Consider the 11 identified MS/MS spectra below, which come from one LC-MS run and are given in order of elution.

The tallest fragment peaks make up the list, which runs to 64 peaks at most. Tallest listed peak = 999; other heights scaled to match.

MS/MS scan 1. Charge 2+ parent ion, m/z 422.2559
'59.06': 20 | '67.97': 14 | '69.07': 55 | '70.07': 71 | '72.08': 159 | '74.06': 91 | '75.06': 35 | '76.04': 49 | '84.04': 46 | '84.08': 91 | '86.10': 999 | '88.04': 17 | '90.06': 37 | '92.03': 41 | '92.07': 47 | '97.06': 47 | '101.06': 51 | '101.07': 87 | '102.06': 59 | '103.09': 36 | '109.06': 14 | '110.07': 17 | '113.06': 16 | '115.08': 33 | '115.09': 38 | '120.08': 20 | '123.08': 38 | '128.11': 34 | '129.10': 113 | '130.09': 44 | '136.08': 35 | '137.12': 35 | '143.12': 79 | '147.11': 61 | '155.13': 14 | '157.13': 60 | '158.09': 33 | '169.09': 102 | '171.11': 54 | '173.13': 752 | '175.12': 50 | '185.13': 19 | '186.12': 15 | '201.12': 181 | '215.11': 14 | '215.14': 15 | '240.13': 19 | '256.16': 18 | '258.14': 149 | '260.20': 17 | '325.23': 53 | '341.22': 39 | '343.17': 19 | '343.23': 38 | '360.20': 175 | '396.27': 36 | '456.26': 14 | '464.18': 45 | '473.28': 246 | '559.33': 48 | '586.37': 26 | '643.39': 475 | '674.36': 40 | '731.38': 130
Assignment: TVGIIGAGR
Estimated probability: 99%
Close rivals: nothing close
Matched intensity: 65%; Residues the ladder does not order: T1-V2, G6-G8
Identified fragments:
immonium L/I: 86.10
a_2: 173.13
y_7: 643.39
y_5: 473.28
b_2: 201.12
y_4: 360.20
immonium V: 72.08
b_3: 258.14
a_1: 74.06
int(GI-CO): 143.12
int(GI): 171.11
y_1: 175.12
int(GIIG): 341.22
y_1-NH3: 158.09
y_6: 586.37
y_4-NH3: 343.17
b_3-H2O: 240.13
y_5-NH3: 456.26
y_2-NH3: 215.11

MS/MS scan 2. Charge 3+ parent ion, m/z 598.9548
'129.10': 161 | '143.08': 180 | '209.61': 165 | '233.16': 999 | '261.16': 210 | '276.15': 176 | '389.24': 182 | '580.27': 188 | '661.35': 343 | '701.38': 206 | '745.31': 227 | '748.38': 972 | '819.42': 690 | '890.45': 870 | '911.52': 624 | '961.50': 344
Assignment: FLGGGDDTAAAASNGTLEK
Estimated probability: 90%
Close rivals: nothing close
Matched intensity: 82%; Residues the ladder does not order: F1-L2, G3-A9, N14-T16, E18-K19
Identified fragments:
a_2: 233.16
y_7: 748.38
y_9: 890.45
y_8: 819.42
y_10: 961.50
y_6: 661.35
b_8-H2O: 745.31
b_2: 261.16
y_3: 389.24
int(AA): 143.08
y_2: 276.15
y_1-H2O: 129.10

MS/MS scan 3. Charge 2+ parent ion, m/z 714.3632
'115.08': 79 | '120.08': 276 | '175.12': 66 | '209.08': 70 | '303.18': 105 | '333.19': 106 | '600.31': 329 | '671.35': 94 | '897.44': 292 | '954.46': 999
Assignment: IGFGVGPEAPAEQR
Estimated probability: 90%
Close rivals: nothing close
Matched intensity: 89%; Residues the ladder does not order: I1-V5, P7-E8, P10-E12
Identified fragments:
y_9: 954.46
y_5: 600.31
y_8: 897.44
immonium F: 120.08
y_2: 303.18
y_6: 671.35
y_1: 175.12

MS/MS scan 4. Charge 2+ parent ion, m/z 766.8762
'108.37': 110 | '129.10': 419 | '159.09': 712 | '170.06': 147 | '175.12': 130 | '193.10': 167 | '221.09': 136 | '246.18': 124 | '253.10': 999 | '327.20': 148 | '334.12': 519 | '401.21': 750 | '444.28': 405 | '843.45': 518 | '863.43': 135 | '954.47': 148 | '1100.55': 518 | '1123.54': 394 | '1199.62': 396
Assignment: WM(+15.99)VEQGLNDPTKV
Estimated probability: 90%
Close rivals: nothing close
Matched intensity: 51%; Residues the ladder does not order: W1-M2, E4-Q5, G6-D9, P10-T11, K12-V13
Identified fragments:
immonium W: 159.09
b_2: 334.12
y_8: 843.45
y_10: 1100.55
y_4: 444.28
y_11: 1199.62
int(PTK): 327.20
y_9-NH3: 954.47
y_2: 246.18

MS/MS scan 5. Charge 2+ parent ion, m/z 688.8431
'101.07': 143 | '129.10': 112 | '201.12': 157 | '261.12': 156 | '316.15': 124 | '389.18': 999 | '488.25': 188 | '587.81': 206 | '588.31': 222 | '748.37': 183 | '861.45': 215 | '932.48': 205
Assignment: LSDEAIEETLEK
Estimated probability: 90%
Close rivals: nothing close
Matched intensity: 34%; Residues the ladder does not order: L1-S2, E7-K12
Identified fragments:
y_7: 861.45
y_8: 932.48
y_6: 748.37
b_2: 201.12
b_3: 316.15
y_1-H2O: 129.10

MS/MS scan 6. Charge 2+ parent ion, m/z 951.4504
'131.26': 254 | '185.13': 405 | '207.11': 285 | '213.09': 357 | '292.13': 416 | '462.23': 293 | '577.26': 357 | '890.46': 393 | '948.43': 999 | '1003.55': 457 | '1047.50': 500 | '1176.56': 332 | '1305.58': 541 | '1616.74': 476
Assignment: IATPDVEEVEELDATDR
Estimated probability: 99%
Close rivals: nothing close
Matched intensity: 70%; Residues the ladder does not order: I1-A2, P4-V6, E10-L12, A14-R17
Identified fragments:
y_8: 948.43
y_11: 1305.58
y_9: 1047.50
y_14: 1616.74
b_2: 185.13
y_5: 577.26
int(PD): 213.09
y_10: 1176.56
y_4: 462.23

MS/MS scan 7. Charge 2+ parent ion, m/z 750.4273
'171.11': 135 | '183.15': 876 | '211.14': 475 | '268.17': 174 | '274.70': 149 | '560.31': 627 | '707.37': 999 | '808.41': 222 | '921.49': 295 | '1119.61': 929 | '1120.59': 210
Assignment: AVPLPTLTPSATFGK
Estimated probability: 90%
Close rivals: nothing close
Matched intensity: 87%; Residues the ladder does not order: A1-V2, P5-L7, P9-K15
Identified fragments:
y_7: 707.37
y_11: 1119.61
int(PL-CO): 183.15
y_11++: 560.31
int(PL): 211.14
y_8: 808.41
b_3: 268.17
b_2: 171.11

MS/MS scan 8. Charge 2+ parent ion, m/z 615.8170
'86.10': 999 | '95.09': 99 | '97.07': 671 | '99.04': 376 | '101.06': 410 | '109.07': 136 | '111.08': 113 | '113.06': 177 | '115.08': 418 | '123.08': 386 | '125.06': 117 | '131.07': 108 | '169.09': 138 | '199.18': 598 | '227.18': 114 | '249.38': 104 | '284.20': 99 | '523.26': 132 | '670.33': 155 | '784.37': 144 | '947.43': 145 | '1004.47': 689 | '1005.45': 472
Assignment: LIGYNFFSGGR
Estimated probability: 99%
Close rivals: nothing close
Matched intensity: 45%; Residues the ladder does not order: F7-R11
Identified fragments:
immonium L/I: 86.10
y_9: 1004.47
a_2: 199.18
y_6: 670.33
y_8: 947.43
y_7: 784.37
y_5: 523.26
b_2: 227.18
b_3: 284.20

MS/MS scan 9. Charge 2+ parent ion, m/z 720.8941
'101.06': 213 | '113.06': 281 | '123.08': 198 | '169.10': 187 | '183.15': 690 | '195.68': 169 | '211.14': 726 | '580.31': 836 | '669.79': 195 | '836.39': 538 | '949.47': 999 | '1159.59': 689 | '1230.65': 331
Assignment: LPAPLLDEAQAFR
Estimated probability: 90%
Close rivals: nothing close
Matched intensity: 83%; Residues the ladder does not order: L1-P2, P4-L5, D7-R13
Identified fragments:
y_8: 949.47
y_10++: 580.31
b_2: 211.14
a_2: 183.15
y_10: 1159.59
y_7: 836.39
y_11: 1230.65
int(PA): 169.10

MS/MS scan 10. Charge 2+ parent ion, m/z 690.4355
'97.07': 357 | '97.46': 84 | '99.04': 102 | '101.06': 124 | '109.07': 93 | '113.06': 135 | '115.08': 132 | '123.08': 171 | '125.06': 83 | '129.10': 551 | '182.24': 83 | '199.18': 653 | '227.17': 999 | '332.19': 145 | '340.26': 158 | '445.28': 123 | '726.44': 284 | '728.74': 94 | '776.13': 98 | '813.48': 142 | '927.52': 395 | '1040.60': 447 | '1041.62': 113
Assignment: LLILNSPLALNAK
Estimated probability: 99%
Close rivals: nothing close
Matched intensity: 70%; Residues the ladder does not order: P7-A9, N11-K13
Identified fragments:
b_2: 227.17
a_2: 199.18
y_1-H2O: 129.10
y_10: 1040.60
y_9: 927.52
y_7: 726.44
b_3: 340.26
y_3: 332.19
y_8: 813.48
y_4: 445.28

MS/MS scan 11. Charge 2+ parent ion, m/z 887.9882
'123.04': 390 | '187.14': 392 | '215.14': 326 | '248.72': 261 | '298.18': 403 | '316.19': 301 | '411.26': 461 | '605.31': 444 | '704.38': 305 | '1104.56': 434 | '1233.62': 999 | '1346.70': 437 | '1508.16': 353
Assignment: TLTLLEASELVSEIEK
Estimated probability: 90%
Close rivals: nothing close
Matched intensity: 82%; Residues the ladder does not order: T1-L2, A7-L10, S12-K16
Identified fragments:
y_11: 1233.62
b_4-H2O: 411.26
y_5: 605.31
y_12: 1346.70
y_10: 1104.56
b_3-H2O: 298.18
a_2: 187.14
b_2: 215.14
y_6: 704.38
b_3: 316.19

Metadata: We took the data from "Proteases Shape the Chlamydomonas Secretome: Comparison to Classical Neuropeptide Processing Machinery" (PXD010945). The sample was obtained from Chlamydomonas reinhardtii. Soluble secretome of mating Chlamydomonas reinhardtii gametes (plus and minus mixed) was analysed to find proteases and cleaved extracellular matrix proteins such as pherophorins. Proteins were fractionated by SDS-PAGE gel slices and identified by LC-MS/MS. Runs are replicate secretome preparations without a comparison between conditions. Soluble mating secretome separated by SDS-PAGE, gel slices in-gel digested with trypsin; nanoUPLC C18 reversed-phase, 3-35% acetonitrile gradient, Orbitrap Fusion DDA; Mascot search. Sample details: material: soluble secretome of mating gametes; extract: SDS-PAGE gel slice, tryptic digest. Protease: trypsin. The data come from Orbitrap Fusion.